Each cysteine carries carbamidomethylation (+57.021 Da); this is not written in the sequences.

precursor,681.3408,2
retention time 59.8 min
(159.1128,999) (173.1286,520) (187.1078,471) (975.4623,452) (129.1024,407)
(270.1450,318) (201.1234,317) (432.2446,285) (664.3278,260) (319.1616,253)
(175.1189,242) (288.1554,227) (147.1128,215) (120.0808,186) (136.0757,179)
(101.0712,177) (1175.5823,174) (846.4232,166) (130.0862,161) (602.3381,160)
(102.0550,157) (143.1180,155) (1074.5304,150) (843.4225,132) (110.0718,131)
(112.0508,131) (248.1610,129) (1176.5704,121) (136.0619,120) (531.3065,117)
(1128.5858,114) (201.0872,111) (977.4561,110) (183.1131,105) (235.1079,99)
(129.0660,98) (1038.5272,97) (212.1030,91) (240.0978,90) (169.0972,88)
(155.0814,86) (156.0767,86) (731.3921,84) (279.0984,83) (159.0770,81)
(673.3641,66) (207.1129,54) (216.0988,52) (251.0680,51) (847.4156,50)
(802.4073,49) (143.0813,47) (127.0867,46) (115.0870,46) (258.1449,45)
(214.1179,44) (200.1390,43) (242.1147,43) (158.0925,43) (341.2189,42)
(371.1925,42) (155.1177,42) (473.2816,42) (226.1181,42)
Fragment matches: y1 147.1128, y3 319.1616, y4 432.2446, y7 731.3921, y8 846.4232, y9 975.4623, y10 1074.5304, y11 1175.5823, b2 187.1078, b3 288.1554, y1-H2O 129.1024, y1-NH3 130.0862, b2-H2O 169.0972, b3-H2O 270.1450, a2 159.1128, VT-CO internal 173.1286, VT-H2O internal 183.1131, EA internal 201.0872, VT internal 201.1234, AVIG internal 341.2189, imm. E 102.0550
Suggested sequence: SVTVEDEAVIGDK (prob. 99%)
Modified residues: none | Calculated mass: 1360.6722 Da | Bond coverage: 8 of 12 | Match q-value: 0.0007 | Protein match: Gamma carbonic anhydrase (D9Q98_006477, A0A9D4TK96)

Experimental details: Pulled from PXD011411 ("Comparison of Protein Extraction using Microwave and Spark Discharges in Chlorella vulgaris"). The sample was prepared from Chlorella vulgaris. The sample: material: whole cells; treatment: spark discharge; extract: pellet; time: directly processed. Cleavage enzyme: trypsin. Instrument and fragmentation method: Q Exactive, HCD.